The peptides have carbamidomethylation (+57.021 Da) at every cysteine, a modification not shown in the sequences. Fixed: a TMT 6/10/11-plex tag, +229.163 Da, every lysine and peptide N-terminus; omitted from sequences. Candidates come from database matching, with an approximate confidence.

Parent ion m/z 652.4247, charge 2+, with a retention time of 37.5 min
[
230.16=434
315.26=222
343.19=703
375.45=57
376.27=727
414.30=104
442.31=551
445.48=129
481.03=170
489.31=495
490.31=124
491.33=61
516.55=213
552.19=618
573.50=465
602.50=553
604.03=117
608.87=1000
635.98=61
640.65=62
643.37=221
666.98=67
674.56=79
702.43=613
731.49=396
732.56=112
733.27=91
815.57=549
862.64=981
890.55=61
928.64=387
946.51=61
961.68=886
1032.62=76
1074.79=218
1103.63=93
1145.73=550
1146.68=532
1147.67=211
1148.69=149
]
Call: LVMEIIK - 99%
PTMs: only the fixed ones
Elemental formula: C55[13C]8H112N10[15N]2O14S
Precursor mass error: -0.2 ppm
Protein: Probable helicase senataxin (SETX, Q7Z333)
Position in protein: 2322-2328
Species: Homo sapiens
Peak labels:
[
230.16=434 "n/a"
315.26=222 "a(1)"
343.19=703 "b(1)"
375.45=57 "n/a"
376.27=727 "y(1)"
414.30=104 "a(2)"
442.31=551 "b(2)"
445.48=129 "n/a"
481.03=170 "n/a"
489.31=495 "y(2)"
490.31=124 "y(2)+i"
491.33=61 "n/a"
516.55=213 "n/a"
552.19=618 "n/a"
573.50=465 "b(3)"
602.50=553 "y(3)"
604.03=117 "n/a"
608.87=1000 "n/a"
635.98=61 "n/a"
640.65=62 "n/a"
643.37=221 "precursor-H2O²⁺"
666.98=67 "n/a"
674.56=79 "a(4)"
702.43=613 "b(4)"
731.49=396 "y(4)"
732.56=112 "y(4)+i"
733.27=91 "n/a"
815.57=549 "b(5)"
862.64=981 "y(5)"
890.55=61 "n/a"
928.64=387 "b(6)"
946.51=61 "n/a"
961.68=886 "y(6)"
1032.62=76 "n/a"
1074.79=218 "n/a"
1103.63=93 "n/a"
1145.73=550 "n/a"
1146.68=532 "n/a"
1147.67=211 "n/a"
1148.69=149 "n/a"
]

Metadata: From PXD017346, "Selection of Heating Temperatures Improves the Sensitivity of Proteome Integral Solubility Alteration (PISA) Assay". The sample was sourced from Homo sapiens. Experimental condition: material: cell line lysate. The sample was digested using trypsin. These are CID spectra acquired on Orbitrap Fusion. Expect fragment mass errors of up to 0.5 m/z.